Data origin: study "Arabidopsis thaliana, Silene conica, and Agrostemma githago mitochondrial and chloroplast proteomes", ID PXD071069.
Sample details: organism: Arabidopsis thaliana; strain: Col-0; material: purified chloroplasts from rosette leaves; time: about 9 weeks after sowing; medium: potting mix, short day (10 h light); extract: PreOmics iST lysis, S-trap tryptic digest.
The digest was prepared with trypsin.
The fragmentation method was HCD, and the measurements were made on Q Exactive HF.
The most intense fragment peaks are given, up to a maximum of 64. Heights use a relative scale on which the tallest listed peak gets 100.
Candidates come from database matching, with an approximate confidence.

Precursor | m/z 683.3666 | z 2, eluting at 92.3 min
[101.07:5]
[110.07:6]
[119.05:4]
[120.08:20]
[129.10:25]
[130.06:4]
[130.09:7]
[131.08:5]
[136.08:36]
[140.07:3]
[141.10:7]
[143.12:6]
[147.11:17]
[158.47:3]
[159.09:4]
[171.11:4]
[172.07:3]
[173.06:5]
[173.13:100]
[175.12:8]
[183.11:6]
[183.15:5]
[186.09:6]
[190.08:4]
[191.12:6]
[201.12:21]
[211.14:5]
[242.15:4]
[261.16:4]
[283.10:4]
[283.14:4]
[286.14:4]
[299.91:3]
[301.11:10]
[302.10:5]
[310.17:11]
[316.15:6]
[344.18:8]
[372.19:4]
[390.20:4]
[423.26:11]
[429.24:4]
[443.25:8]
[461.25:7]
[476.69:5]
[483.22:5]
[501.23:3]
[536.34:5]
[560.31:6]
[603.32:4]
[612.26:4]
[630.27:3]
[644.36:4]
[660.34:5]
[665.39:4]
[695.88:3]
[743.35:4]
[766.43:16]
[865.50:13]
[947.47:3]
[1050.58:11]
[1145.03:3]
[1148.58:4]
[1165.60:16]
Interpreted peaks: 101.07 [immonium Q], 129.10 [y1-H2O], 130.09 [y1-NH3], 136.08 [immonium Y], 147.11 [y1], 173.06 [DG internal], 173.13 [a2], 183.11 [b2-H2O], 186.09 [GQ internal], 201.12 [b2], 286.14 [LDG internal], 301.11 [DGQ internal], 310.17 [y2], 316.15 [b3], 344.18 [TEI internal], 423.26 [y3], 443.25 [VTEI internal], 483.22 [b5-H2O], 501.23 [b5], 536.34 [y4], 665.39 [y5], 766.43 [y6], 865.50 [y7], 1050.58 [y9], 1148.58 [y10-NH3], 1165.60 [y10]
Proposed peptide: SLDGQVTEIIYK [very strong]
Mods: none
Explained intensity: 67%
Backbone bonds with an ion: 9 of 11
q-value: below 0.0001
Neutral mass: 1364.719 Da
Order not shown by the fragments: S1-L2, G4-Q5